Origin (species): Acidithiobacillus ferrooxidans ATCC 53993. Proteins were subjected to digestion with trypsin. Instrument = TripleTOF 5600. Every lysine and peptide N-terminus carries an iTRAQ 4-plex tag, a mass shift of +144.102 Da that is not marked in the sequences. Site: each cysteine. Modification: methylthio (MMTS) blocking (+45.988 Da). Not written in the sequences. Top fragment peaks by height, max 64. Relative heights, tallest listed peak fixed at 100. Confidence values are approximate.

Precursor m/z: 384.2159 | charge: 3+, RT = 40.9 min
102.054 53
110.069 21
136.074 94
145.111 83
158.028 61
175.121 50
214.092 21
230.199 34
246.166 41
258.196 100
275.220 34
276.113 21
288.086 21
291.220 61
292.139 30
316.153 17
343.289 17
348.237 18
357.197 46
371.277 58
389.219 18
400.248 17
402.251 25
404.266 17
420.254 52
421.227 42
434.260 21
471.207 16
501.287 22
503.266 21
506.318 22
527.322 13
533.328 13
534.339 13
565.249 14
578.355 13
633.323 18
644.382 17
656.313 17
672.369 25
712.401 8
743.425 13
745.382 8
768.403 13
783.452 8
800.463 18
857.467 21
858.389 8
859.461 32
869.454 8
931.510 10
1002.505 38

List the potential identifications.
#1 IIYNEQAR (0.95)

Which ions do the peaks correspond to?
258.196: b1, 136.074: imm. Y, 145.111: whole tag, 371.277: b2, 102.054: imm. E, 175.121: y1, 357.197: y3-17, 230.199: a1, 503.266: y4, 343.289: a2, 534.339: b3